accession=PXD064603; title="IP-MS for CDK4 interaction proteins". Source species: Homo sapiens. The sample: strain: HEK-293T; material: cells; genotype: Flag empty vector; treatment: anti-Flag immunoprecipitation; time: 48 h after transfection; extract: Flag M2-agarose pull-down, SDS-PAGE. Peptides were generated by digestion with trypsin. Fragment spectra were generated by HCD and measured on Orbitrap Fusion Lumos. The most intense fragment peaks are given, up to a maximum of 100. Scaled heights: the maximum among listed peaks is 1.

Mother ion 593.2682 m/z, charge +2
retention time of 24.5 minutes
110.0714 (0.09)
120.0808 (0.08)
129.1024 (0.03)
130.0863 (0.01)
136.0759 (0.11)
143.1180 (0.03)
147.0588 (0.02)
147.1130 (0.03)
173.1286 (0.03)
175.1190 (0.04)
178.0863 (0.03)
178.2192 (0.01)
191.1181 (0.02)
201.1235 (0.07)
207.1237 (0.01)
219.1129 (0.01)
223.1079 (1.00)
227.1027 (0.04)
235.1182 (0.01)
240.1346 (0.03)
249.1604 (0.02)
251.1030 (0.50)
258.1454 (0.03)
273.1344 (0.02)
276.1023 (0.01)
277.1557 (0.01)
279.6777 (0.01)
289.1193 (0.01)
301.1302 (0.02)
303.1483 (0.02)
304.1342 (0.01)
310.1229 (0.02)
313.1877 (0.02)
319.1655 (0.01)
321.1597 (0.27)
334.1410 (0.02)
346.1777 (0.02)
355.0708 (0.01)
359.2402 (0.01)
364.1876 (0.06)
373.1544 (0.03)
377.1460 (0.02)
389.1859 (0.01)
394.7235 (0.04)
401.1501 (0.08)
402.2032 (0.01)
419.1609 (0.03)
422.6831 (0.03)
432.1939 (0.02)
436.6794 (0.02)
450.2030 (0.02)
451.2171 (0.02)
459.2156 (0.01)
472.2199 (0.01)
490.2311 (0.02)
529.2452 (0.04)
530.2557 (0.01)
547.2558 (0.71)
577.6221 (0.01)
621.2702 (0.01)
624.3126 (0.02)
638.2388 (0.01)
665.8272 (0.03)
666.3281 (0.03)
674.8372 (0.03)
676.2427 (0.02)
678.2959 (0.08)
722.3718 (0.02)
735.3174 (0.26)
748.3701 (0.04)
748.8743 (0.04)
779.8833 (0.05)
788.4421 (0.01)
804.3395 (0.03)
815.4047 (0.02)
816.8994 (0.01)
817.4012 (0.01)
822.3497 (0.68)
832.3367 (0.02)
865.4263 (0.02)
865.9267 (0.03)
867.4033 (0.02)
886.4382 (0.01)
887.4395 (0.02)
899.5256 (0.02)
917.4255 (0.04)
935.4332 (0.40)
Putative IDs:
- SYLSGMPEC(+71.04)K (prob. 0.90)
Mods: propionamide on C9; Formula: C50H80N12O17S2; Precursor mass error: +1.1 ppm; Matched intensity: 80%; Cleavages seen: 8 of 9; Protein match: AP-2 complex subunit mu (AP2M1, Q96CW1); Protein's organism: Homo sapiens; Measured neutral mass: 1184.522 Da
Marked peaks:
- 147.1130: y1
- 321.1597: y2
- 450.2030: y3
- 547.2558: y4
- 678.2959: y5
- 735.3174: y6
- 822.3497: y7
- 935.4332: y8
- 251.1030: b2
- 364.1876: b3
- 451.2171: b4
- 129.1024: y1-H2O
- 130.0863: y1-NH3
- 303.1483: y2-H2O
- 304.1342: y2-NH3
- 432.1939: y3-H2O
- 529.2452: y4-H2O
- 804.3395: y7-H2O
- 917.4255: y8-H2O
- 459.2156: y8-H2O^2
- 346.1777: b3-H2O
- 490.2311: b5-H2O
- 621.2702: b6-H2O
- 223.1079: a2
- 173.1286: internal LS-CO
- 201.1235: internal LS
- 227.1027: internal PE
- 240.1346: internal LSG-H2O
- 249.1604: internal YL-CO
- 258.1454: internal LSG
- 276.1023: internal SGM
- 277.1557: internal YL
- 373.1544: internal SGMP
- 389.1859: internal LSGM
- 401.1501: internal PEC(+71.04)
- 136.0759: imm Y